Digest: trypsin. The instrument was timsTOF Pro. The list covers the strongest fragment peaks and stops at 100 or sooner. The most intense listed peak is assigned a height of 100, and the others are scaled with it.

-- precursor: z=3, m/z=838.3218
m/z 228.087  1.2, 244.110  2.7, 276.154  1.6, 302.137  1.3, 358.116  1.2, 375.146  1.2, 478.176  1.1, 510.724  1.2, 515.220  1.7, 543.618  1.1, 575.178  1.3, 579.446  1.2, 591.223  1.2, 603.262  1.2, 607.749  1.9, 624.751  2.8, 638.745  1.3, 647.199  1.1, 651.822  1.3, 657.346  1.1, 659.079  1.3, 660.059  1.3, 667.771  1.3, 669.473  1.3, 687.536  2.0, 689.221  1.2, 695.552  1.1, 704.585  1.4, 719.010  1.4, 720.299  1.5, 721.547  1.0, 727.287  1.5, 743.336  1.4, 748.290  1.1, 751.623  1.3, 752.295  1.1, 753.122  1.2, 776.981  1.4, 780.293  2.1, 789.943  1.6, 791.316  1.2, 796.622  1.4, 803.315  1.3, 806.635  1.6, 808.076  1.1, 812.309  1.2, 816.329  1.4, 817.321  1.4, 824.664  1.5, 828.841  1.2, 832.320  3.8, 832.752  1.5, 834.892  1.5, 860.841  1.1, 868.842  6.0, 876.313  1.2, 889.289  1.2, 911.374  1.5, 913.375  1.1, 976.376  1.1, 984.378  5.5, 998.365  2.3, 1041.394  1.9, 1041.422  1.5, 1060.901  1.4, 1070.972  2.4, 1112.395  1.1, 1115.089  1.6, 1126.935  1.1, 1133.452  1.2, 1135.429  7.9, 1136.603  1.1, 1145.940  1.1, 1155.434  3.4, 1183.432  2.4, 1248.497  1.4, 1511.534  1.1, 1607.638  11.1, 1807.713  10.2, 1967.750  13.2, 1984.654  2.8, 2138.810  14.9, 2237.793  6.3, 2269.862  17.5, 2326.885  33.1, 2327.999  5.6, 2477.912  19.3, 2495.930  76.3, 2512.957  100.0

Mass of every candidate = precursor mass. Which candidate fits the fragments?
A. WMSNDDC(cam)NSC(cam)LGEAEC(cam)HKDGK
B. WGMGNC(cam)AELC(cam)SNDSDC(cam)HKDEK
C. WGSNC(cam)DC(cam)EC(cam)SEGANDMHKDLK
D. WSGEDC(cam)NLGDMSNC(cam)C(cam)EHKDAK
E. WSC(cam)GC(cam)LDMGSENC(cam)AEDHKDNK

WGMGNC(cam)AELC(cam)SNDSDC(cam)HKDEK (B). A count of matched b and y ions gives 2 for A, 16 for B, 4 for C, 3 for D and 1 for E.

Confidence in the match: 99%
Fragment assignments:
276.154,y2
1133.452,y9
667.771,y11(2+)
1607.638,y13
868.842,y14(2+)
1807.713,y15
1967.750,y16
984.378,y16(2+)
1041.394,y17(2+)
2138.810,y18
2269.862,y19
1135.429,y19(2+)
2326.885,y20
244.110,b2
375.146,b3
2237.793,b19
913.375,y7-18
1060.901,y18-18(2+)
1155.434,y20-17(2+)
689.221,b6-17
889.289,b8-17
832.320,parent-18(3+)
2512.957,parent